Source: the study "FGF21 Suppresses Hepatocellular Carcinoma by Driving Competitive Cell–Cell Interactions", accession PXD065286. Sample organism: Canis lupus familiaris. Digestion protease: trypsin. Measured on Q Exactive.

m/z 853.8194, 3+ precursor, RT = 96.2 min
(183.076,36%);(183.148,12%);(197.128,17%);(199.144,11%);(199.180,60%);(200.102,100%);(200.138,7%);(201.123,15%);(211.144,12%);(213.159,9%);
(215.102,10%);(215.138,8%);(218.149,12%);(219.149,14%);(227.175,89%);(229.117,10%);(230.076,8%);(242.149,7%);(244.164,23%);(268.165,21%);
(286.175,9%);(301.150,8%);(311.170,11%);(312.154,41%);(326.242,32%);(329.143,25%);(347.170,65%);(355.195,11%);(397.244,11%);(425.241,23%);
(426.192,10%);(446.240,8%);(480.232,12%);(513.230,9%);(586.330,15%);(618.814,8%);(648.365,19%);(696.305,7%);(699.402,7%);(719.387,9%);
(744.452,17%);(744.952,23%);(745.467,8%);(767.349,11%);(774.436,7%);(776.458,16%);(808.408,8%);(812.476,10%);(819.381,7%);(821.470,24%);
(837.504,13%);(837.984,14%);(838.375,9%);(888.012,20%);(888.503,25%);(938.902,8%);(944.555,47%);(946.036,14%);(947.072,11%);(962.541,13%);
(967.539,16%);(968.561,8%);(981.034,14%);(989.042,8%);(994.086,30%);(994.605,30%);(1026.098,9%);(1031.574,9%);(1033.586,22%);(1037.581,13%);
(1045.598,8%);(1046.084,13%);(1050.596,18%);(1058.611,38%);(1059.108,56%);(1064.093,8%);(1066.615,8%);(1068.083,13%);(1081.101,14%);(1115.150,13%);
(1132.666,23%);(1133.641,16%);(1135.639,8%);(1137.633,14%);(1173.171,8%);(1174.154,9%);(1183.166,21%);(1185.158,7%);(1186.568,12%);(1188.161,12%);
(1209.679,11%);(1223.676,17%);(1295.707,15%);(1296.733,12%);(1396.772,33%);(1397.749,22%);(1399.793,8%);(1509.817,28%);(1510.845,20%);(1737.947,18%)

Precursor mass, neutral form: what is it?
Evaluating 3 × (m/z − 1.00728) gives 2558.436 Da.

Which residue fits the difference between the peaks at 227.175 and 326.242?
The distance between the peaks is 99.067, which fits the residue mass of valine (V), 99.068.

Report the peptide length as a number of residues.
The peptide has 23 residues.

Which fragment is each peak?
244.164 -> y2 +PK, 648.365 -> y6, 776.458 -> y7 +K, 962.541 -> y8 +W, 1033.586 -> y9 +A, 1132.666 -> y10 +V, 1295.707 -> y11 +Y, 1396.772 -> y12 +T, 1509.817 -> y13 +L, 1737.947 -> y15 +DI, 967.539 -> y17²⁺ +PV, 1068.083 -> y19²⁺ +SN, 1223.676 -> y22²⁺ +LVV, 227.175 -> b2 +LL, 326.242 -> b3 +V, 199.180 -> a2, 268.165 -> int. VVS-H2O, 286.175 -> int. VVS, 301.150 -> int. VSN, 311.170 -> int. NPV, 312.154 -> int. PVD

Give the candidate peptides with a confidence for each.
LLVVSNPVDILTYVAWKISGFPK (confidence 90%)